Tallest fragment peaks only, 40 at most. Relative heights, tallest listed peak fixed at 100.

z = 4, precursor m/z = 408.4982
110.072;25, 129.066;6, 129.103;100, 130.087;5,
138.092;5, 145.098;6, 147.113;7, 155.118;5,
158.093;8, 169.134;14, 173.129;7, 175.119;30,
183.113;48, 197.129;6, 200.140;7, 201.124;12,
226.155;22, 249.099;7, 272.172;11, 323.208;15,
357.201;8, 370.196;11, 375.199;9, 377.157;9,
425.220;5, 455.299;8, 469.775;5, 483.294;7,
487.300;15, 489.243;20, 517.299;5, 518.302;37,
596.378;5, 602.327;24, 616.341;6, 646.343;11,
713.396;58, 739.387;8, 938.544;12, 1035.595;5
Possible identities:
#1 LSAKPVPPKPESKPR | high
Modified residues: none; Molecular formula: C74H127N21O20; Mass error: +4.3 ppm; Share of listed intensity explained: 54%; Protein: High mobility group nucleosome-binding domain-containing protein 3 (Hmgn3, Q9DCB1); Position in protein: 30-44; Taxon: Mus musculus; Neutral mass: 1629.964 Da; Order taken from the database: L1-S2, A3-V6, P8-K9, S12-K13
Identified fragments:
713.396  y6
183.113  b2-H2O
518.302  y9²⁺
175.119  y1
226.155  int KP
323.208  int PPK
487.300  y4
169.134  int PV-CO
201.124  b2
938.544  y8
272.172  y2
158.093  y1-NH3
357.201  y6²⁺
200.140  int AK
173.129  a2
197.129  int PV
616.341  y5
596.378  b6
469.775  y8²⁺
1035.595  y9

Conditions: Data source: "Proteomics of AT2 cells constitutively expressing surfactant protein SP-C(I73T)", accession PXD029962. Derived from Mus musculus. Experimental condition: strain: C57BL/6J; material: isolated lung alveolar type 2 cells; genotype: wild type (WT/CreERT). Digestion was done with trypsin. The fragmentation method was HCD, and the measurements were made on Q Exactive HF.